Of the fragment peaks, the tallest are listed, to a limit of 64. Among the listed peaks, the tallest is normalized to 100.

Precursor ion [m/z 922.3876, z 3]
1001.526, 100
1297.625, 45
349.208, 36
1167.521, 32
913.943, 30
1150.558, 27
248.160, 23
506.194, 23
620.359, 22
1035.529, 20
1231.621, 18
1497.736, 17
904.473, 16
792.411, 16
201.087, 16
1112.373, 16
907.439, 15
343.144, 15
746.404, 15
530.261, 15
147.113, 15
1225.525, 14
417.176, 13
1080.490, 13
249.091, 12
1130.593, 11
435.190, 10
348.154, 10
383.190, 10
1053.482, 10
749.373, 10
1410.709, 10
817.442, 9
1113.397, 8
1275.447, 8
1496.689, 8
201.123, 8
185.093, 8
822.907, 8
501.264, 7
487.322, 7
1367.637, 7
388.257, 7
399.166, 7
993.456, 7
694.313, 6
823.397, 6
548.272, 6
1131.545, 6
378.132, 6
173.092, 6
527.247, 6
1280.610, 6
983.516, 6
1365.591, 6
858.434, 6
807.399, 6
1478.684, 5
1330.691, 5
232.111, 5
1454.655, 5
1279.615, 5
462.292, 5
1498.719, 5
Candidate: M(+15.99)TEQPMM(+15.99)C(+57.02)AYC(+57.02)VTEPSAGSDVAGIK
Confidence: low
Also possible: M(+15.99)TEQPM(+15.99)MC(+57.02)AYC(+57.02)VTEPSAGSDVAGIK (low)
Too few site-determining ions to place the modification firmly.
Taxon: Rattus norvegicus
Peak identities (top candidate): 147.113 y1, 185.093 b2-CH4SO, 249.091 b2, 378.132 b3, 388.257 y4, 487.322 y5, 501.264 y11++, 506.194 b4, 746.404 y8, 817.442 y9, 904.473 y10, 983.516 y11-H2O, 1001.526 y11, 1112.373 b9, 1231.621 y13, 1275.447 b10, 1330.691 y14
Probably mixed in: EAFSLFDKDGDGTITTK [z=2] - 201.087 b2, 248.160 y2, 348.154 b3, 349.208 y3, 435.190 b4, 462.292 y4, 548.272 b5, 620.359 y6, 792.411 y8, 907.439 y9, 1035.529 y10, 1053.482 b9, 1150.558 y11, 1297.625 y12, 1410.709 y13, 1496.689 b14, 1497.736 y14

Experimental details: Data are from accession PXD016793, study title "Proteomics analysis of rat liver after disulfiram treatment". Species sampled: Rattus norvegicus. Sample conditions: strain: Sprague-Dawley; material: liver; treatment: disulfiram; dose: 100 mg/kg body weight; medium: standard diet; time: 12 weeks. Cleavage enzyme: trypsin. Measured on Q Exactive (HCD).